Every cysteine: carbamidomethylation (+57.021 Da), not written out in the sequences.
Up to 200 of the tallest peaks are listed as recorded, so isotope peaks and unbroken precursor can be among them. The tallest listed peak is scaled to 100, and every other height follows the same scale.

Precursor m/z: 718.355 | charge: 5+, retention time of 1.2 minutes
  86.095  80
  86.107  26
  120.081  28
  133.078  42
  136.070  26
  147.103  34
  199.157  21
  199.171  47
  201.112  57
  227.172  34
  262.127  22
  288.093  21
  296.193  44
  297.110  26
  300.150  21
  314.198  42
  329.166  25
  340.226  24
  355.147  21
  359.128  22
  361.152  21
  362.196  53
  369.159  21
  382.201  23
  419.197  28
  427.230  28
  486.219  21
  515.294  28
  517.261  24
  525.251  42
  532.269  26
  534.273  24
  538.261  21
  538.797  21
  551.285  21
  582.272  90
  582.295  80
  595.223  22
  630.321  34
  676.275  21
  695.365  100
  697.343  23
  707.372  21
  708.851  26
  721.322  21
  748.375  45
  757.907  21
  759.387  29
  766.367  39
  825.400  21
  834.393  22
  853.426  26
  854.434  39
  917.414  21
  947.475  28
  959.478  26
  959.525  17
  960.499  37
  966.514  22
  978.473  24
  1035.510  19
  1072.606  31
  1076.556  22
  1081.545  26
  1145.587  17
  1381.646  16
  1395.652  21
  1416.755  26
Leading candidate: IISMSPPSSGGTHLIQILNVM(ox)ENADLSALGYGASK - low, 60%
Marked peaks: {"695.365": "y7", "582.295": "y6", "86.095": "imm L/I", "362.196": "y4", "296.193": "b3-H2O", "525.251": "y5", "227.172": "b2", "427.230": "y9^2+", "1081.545": "y11", "853.426": "y9", "532.269": "y11-H2O^2+", "966.514": "y10", "300.150": "int ADL", "361.152": "int NVM(ox)", "1395.652": "y14"}

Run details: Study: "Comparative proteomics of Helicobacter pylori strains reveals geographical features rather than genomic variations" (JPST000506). Experimental condition: organism: Helicobacter pylori. Peptides were produced with trypsin as the protease.